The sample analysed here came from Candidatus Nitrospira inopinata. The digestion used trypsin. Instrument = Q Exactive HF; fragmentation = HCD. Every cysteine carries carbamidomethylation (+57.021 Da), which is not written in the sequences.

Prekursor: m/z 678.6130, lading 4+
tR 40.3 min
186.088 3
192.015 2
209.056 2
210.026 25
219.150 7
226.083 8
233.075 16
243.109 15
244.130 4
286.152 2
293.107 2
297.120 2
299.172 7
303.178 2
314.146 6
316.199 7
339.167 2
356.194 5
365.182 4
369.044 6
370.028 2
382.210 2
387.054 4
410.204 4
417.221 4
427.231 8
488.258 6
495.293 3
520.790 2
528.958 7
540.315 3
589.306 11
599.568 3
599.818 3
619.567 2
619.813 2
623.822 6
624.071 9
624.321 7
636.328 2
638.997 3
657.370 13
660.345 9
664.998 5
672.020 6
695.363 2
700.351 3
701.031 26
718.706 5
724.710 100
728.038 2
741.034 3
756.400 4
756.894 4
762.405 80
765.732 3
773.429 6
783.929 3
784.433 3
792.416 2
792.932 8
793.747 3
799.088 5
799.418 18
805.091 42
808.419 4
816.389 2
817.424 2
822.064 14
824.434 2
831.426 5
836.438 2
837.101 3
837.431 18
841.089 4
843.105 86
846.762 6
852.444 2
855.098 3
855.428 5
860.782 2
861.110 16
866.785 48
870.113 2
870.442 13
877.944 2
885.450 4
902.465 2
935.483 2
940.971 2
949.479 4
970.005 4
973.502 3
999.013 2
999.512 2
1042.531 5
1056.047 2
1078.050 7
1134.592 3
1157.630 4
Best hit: LANQLASVQSDRDRLAAELATANQR
Certainty: confident, 99%
Formula: C111H191N39O40
Mass error: +4.4 ppm
Share of listed intensity explained: 65%
Cleavages seen: 19 of 24
Order not fixed by the main ion series: Q9-D11, R12-D13, L15-A16, Q24-R25
Assignments: 186.088 -> internal AN | 243.109 -> internal NQ | 244.130 -> internal ATA | 286.152 -> y2-NH3 | 299.172 -> b3 | 303.178 -> y2 | 314.146 -> internal ANQ | 356.194 -> internal NQL | 410.204 -> b4-NH3 | 417.221 -> y3 | 427.231 -> b4 | 488.258 -> y4 | 528.958 -> y14 3+ | 540.315 -> b5 | 589.306 -> y5 | 638.997 -> y17 3+ | 657.370 -> y12 2+ | 660.345 -> y6 | 672.020 -> y18 3+ | 701.031 -> y19 3+ | 724.710 -> y20 3+ | 756.400 -> y7-NH3 | 762.405 -> y21 3+ | 773.429 -> y7 | 783.929 -> y14-H2O 2+ | 784.433 -> y14-H2O 2+ M+1 | 792.932 -> y14 2+ | 805.091 -> y22 3+ | 843.105 -> y23 3+ | 866.785 -> y24 3+ | 885.450 -> y8-NH3 | 902.465 -> y8 | 949.479 -> y17-NH3 2+ | 970.005 -> b18 2+ | 973.502 -> y9 | 999.013 -> y18-NH3 2+ | 999.512 -> y18-NH3 2+ M+1 | 1042.531 -> y19-NH3 2+ | 1078.050 -> y20-NH3 2+ | 1134.592 -> y21-NH3 2+ | 1157.630 -> y11